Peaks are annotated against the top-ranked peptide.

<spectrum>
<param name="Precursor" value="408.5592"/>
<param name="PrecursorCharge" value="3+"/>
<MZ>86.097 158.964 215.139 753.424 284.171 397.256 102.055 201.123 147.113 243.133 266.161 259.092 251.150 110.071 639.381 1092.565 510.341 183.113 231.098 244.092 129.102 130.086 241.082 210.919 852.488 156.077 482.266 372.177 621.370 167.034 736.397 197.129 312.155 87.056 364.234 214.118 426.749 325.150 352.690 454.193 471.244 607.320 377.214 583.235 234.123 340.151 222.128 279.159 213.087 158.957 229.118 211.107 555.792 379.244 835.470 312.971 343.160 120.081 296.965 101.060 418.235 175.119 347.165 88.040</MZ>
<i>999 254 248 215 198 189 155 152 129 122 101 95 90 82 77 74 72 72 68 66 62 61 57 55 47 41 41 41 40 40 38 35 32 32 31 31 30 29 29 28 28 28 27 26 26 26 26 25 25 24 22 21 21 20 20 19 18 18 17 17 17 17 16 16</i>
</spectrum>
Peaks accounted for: y1 +K = 147.113, y2 +H = 284.171, y3 +L = 397.256, y4 +I = 510.341, y5 +E = 639.381, y6 +N = 753.424, y6++ = 377.214, y7 +V = 852.488, y7++ = 426.749, y9++ +EE = 555.792, b2 +LE = 243.133, b3 +E = 372.177, b4 +V = 471.244, y1-H2O = 129.102, y1-NH3 = 130.086, y2-H2O = 266.161, y3-H2O = 379.244, y5-H2O = 621.370, y6-NH3 = 736.397, y7-NH3 = 835.470, y7-NH3++ = 418.235, y8-H2O++ = 482.266, y9-H2O = 1092.565, a2 = 215.139, int EV-CO = 201.123, int EV-H2O = 211.107, int VN = 214.118, int EV = 229.118, int EE-CO = 231.098, int EE-H2O = 241.082, int NE = 244.092, int LH = 251.150, int EE = 259.092, int EVN-H2O = 325.150, int EVN = 343.160, int ILH = 364.234, immonium L/I = 86.097, immonium N = 87.056, immonium E = 102.055, immonium H = 110.071
Candidate: LEEVNEILHK (prob. 99%)
Mods: none; Calculated monoisotopic mass: 1222.6558 Da; Bonds covered: 9 of 9; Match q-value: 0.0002; Neutral mass: 1222.656 Da

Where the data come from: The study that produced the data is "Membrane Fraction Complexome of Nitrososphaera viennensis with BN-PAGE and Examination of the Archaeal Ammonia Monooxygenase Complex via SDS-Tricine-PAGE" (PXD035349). Biological source: Nitrososphaera viennensis EN76. The study characterises the membrane protein complexes of the ammonia-oxidizing archaeon Nitrososphaera viennensis to determine the subunit composition of the ammonia monooxygenase (AMO) complex. Membrane proteins from bioreactor-grown cells were separated by blue native PAGE, and gel bands were analysed by proteomics. The main AMO band was further resolved by SDS-Tricine-PAGE, and an AmoC band was digested with trypsin, chymotrypsin or GluC to distinguish AmoC homologs. Sample conditions: strain: EN76; material: membrane fraction; medium: freshwater medium with ammonium chloride and pyruvate; setting: continuous bioreactor culture; extract: n-dodecyl-beta-D-maltoside solubilised membrane proteins, gel bands. Protease used: trypsin. Instrument for these spectra: Q Exactive HF. The software merged each recognised isotope cluster into one peak at charge 1.